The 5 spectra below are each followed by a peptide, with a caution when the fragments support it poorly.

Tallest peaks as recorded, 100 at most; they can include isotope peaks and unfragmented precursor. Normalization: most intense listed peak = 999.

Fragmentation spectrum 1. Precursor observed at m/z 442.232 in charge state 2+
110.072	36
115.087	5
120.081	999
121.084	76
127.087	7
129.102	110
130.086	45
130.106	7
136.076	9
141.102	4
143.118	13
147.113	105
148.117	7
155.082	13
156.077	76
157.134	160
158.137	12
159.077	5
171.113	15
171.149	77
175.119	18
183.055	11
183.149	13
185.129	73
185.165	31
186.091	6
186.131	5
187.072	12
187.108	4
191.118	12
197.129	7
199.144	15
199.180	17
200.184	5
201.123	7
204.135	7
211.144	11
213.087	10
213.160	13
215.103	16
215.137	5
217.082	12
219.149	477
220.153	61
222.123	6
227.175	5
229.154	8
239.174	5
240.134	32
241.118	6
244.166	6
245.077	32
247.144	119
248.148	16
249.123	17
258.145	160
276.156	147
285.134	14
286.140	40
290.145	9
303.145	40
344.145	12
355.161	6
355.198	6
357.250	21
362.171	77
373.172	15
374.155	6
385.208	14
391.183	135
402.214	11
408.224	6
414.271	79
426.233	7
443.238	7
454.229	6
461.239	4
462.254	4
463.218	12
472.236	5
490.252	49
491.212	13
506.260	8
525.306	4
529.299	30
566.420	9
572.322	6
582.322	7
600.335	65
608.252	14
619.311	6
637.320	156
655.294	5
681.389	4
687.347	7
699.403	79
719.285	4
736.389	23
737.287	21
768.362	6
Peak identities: 147.113 -> y1; 276.156 -> y2; 391.183 -> y3; 490.252 -> y4; 637.320 -> y5; 736.389 -> y6; 247.144 -> b2; 129.102 -> y1-H2O; 130.086 -> y1-NH3; 258.145 -> y2-H2O; 373.172 -> y3-H2O; 374.155 -> y3-NH3; 472.236 -> y4-H2O; 619.311 -> y5-H2O; 219.149 -> a2; 187.108 -> int(VD-CO); 215.103 -> int(VD); 217.082 -> int(DE-CO); 245.077 -> int(DE); 344.145 -> int(VDE); 362.171 -> int(FVD); 461.239 -> int(VFVD); 491.212 -> int(FVDE); 120.081 -> imm F; 121.084 -> imm F iso1; 130.106 -> y1-H2O iso1; 148.117 -> y1 iso1; 220.153 -> a2 iso1; 248.148 -> b2 iso1
Call: FVFVDEK
Certainty: 0.98
Other possibilities: -
Modified residues: none

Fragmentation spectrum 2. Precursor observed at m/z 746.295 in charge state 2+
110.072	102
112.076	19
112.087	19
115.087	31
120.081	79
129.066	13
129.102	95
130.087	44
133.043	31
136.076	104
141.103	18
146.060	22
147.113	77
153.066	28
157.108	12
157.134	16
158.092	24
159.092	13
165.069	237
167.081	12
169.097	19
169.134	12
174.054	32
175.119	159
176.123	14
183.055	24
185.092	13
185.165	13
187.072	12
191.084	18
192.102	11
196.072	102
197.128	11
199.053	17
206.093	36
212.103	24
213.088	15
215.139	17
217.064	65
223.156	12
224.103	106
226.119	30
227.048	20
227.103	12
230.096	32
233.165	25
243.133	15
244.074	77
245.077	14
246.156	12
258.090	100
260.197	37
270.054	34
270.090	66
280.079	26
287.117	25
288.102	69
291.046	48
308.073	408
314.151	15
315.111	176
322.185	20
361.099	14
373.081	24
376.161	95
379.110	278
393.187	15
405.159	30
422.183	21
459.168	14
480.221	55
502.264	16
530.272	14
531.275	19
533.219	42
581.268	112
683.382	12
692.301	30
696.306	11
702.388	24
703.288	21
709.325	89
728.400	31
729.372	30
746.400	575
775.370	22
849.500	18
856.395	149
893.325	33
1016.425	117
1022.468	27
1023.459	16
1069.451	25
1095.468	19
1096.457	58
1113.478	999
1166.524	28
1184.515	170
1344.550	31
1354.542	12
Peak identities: 175.119 -> y1; 322.185 -> y2; 1184.515 -> y9; 1344.550 -> y10; 308.073 -> b2; 157.108 -> y1-H2O; 158.092 -> y1-NH3; 1166.524 -> y9-H2O; 244.074 -> b2-CH4SO; 280.079 -> a2; 112.087 -> imm R-NH3; 120.081 -> imm F; 133.043 -> imm C(cam); 136.076 -> imm Y; 176.123 -> y1 iso1; 245.077 -> b2-CH4SO iso1
Call: M[+15.9949]C[+57.0215]YNGMSYFFR
Certainty: 0.40
Other possibilities: -

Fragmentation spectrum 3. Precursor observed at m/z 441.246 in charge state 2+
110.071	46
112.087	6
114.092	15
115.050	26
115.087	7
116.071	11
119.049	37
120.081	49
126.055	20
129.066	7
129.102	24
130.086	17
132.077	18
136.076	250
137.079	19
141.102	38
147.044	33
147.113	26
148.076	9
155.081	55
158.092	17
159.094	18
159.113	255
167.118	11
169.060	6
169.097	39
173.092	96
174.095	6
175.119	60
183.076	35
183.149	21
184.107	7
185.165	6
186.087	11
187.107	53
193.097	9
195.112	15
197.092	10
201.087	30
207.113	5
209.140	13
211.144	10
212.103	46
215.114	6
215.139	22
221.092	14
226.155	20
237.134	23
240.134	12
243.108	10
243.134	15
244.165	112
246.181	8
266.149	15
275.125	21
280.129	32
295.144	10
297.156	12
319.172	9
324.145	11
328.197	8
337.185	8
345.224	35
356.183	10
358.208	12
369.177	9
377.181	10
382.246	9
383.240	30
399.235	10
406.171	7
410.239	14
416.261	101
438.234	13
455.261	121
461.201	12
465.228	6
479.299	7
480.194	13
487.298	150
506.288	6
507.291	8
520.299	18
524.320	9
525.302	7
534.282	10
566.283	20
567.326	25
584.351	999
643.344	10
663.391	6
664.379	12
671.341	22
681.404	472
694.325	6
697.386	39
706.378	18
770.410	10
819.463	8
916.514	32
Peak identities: 175.119 -> y1; 345.224 -> y3; 416.261 -> y4; 487.298 -> y5; 584.351 -> y6; 681.404 -> y7; 201.087 -> b2; 158.092 -> y1-NH3; 328.197 -> y3-NH3; 399.235 -> y4-NH3; 567.326 -> y6-NH3; 664.379 -> y7-NH3; 183.076 -> b2-H2O; 280.129 -> b3-H2O; 377.181 -> b4-H2O; 173.092 -> a2; 129.066 -> int(AG); 141.102 -> int(AP-CO); 167.118 -> int(PP-CO); 169.097 -> int(AP); 195.112 -> int(PP); 240.134 -> int(PAA); 266.149 -> int(APP); 297.156 -> int(PAAG); 337.185 -> int(APPA); 410.239 -> int(PAAGL); 507.291 -> int(PPAAGL); 112.087 -> imm R-NH3; 174.095 -> a2 iso1
Call: EAPPAAGLR
Certainty: 0.98
Other possibilities: -
Modified residues: none

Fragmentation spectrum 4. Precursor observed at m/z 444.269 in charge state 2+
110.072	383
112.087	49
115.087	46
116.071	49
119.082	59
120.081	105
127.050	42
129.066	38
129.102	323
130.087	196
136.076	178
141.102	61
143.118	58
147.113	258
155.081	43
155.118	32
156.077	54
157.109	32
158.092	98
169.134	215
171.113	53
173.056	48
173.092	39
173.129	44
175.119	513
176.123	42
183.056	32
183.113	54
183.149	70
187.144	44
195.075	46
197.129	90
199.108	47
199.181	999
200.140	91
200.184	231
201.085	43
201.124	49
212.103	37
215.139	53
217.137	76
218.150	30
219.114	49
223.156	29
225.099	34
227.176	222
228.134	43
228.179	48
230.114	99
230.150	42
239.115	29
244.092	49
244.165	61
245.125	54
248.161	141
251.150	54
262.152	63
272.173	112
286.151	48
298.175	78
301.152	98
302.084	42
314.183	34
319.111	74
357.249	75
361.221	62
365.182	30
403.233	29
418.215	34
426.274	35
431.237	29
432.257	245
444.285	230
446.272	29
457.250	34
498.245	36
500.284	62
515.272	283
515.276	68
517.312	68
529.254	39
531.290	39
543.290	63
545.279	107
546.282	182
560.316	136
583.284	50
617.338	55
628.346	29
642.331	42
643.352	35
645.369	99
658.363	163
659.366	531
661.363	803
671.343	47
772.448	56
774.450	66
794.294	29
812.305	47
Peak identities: 175.119 -> y1; 262.152 -> y2; 361.221 -> y3; 432.257 -> y4; 560.316 -> y5; 661.363 -> y6; 774.450 -> y7; 227.176 -> b2; 157.109 -> y1-H2O; 158.092 -> y1-NH3; 245.125 -> y2-NH3; 543.290 -> y5-NH3; 643.352 -> y6-H2O; 199.181 -> a2; 301.152 -> int(TQA); 112.087 -> imm R-NH3; 176.123 -> y1 iso1; 200.184 -> a2 iso1; 228.179 -> b2 iso1
Call: LITQAVSR
Certainty: 0.98
Other possibilities: -
Modified residues: none

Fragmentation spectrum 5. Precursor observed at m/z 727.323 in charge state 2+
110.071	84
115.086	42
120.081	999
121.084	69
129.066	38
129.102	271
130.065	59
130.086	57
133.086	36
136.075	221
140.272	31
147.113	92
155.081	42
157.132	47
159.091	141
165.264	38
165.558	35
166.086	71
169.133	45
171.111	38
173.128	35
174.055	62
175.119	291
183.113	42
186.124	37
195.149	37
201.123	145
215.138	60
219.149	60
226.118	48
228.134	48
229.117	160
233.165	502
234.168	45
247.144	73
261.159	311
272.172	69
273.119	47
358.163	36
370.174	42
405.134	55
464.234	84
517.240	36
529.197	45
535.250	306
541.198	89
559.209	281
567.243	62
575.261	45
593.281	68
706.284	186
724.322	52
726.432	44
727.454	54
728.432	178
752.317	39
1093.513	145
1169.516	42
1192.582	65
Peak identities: nothing assigned
Call: not identified

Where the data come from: Species listed for the study: Spodoptera frugiperda and Trichoplusia ni. The digestion used trypsin. These are deconvoluted peaks, so an ion of higher charge, the precursor included, can appear at its 1+ m/z.